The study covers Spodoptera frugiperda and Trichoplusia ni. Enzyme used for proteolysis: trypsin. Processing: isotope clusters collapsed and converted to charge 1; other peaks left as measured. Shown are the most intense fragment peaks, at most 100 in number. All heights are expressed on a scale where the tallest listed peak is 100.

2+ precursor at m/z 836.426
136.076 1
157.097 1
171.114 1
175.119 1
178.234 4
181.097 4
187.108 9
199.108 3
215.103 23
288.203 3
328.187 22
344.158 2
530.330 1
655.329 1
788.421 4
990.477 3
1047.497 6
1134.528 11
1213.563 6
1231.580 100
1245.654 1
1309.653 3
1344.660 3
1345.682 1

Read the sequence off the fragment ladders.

The precursor m/z of 836.426 at charge 2+ translates to a neutral mass of 1670.837 Da.

The y ladder begins at 19.018 (water plus a proton) and is read from the C-terminus:
y1 175.119: +156.101 = R
y2 288.203: +113.084 = L/I
y4 530.330: +242.127 = maybe E + L/I, or K + N; order not shown
y6 788.421: +258.091 = tentatively E + E
y8 990.477: +202.056 = maybe D + S; order not shown
y9 1047.497: +57.020 = G
y10 1134.528: +87.031 = S
y11 1231.580: +97.052 = P
y12 1344.660: +113.080 = L/I
Delta mass, final y ion to intact peptide (MH+): 327.18 = a gap that this step does not resolve

b ladder as read from the N-terminus, with a proton (1.007) as the base:
b2 215.103: +214.096 = maybe D + V; order not shown
b3 328.187: +113.084 = L/I

Putting the steps together: (214.096 Da)LLPSG(202.056 Da)(258.091 Da)(242.127 Da)LR. This is not a full sequence. Read L as L or I.

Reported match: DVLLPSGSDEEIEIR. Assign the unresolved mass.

The gap of 214.096 is DV, calculated 214.095.
The gap of 202.056 is SD, calculated 202.059.
The gap of 258.091 is EE, calculated 258.085.
The gap of 242.127 is IE, calculated 242.127.
Its calculated mass is 1670.836 Da, and the precursor gives 1670.837.

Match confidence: 99%
Fragment annotation: {"y1": 175.119, "y2": 288.203, "y4": 530.330, "y6": 788.421, "y8": 990.477, "y9": 1047.497, "y10": 1134.528, "y11": 1231.580, "y12": 1344.660, "b2": 215.103, "b3": 328.187, "y11-H2O": 1213.563, "a2": 187.108}